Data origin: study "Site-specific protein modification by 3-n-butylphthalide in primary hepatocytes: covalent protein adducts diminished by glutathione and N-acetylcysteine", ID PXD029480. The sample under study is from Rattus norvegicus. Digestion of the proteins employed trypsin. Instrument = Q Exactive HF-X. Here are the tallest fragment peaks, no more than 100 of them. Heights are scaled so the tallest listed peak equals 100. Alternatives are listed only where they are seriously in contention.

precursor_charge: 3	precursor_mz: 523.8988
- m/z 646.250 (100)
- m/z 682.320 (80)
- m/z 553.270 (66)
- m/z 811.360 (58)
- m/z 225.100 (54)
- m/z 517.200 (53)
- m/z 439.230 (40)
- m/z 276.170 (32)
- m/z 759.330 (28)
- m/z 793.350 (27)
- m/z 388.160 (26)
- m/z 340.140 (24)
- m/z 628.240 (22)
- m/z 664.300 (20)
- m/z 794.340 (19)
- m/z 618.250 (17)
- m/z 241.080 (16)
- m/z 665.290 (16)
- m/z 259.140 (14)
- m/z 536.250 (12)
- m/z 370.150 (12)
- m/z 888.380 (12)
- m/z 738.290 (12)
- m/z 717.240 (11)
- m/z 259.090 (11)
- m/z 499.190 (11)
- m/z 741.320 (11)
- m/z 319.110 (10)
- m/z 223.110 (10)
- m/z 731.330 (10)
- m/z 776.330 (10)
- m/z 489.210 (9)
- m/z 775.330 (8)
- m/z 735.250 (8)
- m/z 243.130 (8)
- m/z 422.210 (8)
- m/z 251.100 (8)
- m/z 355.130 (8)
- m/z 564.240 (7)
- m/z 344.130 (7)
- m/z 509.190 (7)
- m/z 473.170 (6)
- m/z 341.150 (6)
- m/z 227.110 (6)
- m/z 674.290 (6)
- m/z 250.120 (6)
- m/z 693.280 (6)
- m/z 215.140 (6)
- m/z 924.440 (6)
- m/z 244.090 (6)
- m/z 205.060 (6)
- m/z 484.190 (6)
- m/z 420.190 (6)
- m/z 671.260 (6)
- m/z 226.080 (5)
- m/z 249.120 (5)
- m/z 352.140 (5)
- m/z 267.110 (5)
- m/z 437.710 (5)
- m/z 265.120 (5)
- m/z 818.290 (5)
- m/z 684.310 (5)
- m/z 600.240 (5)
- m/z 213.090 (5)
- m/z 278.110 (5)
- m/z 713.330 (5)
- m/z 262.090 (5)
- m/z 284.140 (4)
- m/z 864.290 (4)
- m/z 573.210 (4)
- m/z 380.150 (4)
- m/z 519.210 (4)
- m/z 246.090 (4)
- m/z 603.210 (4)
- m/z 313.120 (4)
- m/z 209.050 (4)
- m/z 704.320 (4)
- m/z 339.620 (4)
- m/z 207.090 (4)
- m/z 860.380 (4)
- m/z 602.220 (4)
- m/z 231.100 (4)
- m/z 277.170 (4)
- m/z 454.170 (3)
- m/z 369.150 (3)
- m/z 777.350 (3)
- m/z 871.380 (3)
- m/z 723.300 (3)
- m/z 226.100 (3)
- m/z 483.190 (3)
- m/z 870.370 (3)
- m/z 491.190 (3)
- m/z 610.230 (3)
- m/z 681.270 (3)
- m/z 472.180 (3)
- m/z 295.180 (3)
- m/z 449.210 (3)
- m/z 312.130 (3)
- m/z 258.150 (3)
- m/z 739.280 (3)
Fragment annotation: 276.170: y2, 439.230: y3, 553.270: y4, 682.320: y5, 811.360: y6, 924.440: y7, 225.100: b2, 388.160: b3, 517.200: b4, 646.250: b5, 759.330: b6, 888.380: b7, 259.140: y2-NH3, 422.210: y3-NH3, 536.250: y4-NH3, 664.300: y5-H2O, 665.290: y5-NH3, 793.350: y6-H2O, 794.340: y6-NH3, 207.090: b2-H2O, 370.150: b3-H2O, 499.190: b4-H2O, 628.240: b5-H2O, 741.320: b6-H2O, 870.370: b7-H2O, 489.210: a4, 618.250: a5, 860.380: a7, 265.120: YT internal, 509.190: SYEE internal, 871.380: b7-H2O M+1
Candidate: HSYEELEENYTR (99%)
PTMs: none
Termini: one end was not made by the enzyme